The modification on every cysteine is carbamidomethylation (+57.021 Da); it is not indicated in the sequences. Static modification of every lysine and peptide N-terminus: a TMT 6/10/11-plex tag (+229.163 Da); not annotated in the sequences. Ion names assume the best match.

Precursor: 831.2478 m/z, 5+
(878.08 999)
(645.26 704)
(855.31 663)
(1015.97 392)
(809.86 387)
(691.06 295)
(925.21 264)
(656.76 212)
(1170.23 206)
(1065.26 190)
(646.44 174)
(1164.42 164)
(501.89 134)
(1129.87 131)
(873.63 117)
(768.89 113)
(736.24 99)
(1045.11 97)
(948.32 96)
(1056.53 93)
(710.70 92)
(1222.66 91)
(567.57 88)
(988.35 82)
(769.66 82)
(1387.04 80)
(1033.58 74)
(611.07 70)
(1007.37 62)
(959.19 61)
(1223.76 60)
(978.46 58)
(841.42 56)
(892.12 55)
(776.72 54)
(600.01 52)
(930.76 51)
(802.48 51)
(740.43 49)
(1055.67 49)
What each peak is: y4 at 645.26, y5 2+ at 501.89, y6 2+ at 567.57, y7 2+ at 611.07, y8 2+ at 691.06, y10 2+ at 768.89, y12 2+ at 855.31, y27 3+ at 1055.67, b6 at 841.42, b7 at 988.35, b9 2+ at 600.01, b16 2+ at 930.76, b17 2+ at 959.19, b18 2+ at 1015.97, b19 2+ at 1065.26, b20 2+ at 1129.87, b22 2+ at 1222.66, b26 2+ at 1387.04, b19-H2O 2+ or b19-NH3 2+ at 1056.53, y4 isotope at 646.44
Best hit: GELVVNFPLIPGHEGAGIVESVGDGVCSMKPGDK (90%)
PTMs: only the fixed ones
Backbone bonds with an ion: 15 of 33
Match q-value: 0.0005
Taxon: Mus musculus
Residues whose order the peaks leave open: G1-N6, P8-L9, I10-A16, S21-V22, G23-D24, G25-V26, P31-K34

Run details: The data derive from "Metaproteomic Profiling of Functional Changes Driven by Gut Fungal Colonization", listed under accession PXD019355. Origin (species): Mus musculus. Experimental condition: material: jejunal tissue. The proteins were cleaved with trypsin. Mass spectrometer: Orbitrap Fusion Lumos. Fragmentation method: CID. MS2 resolution: low (0.5 m/z tolerance).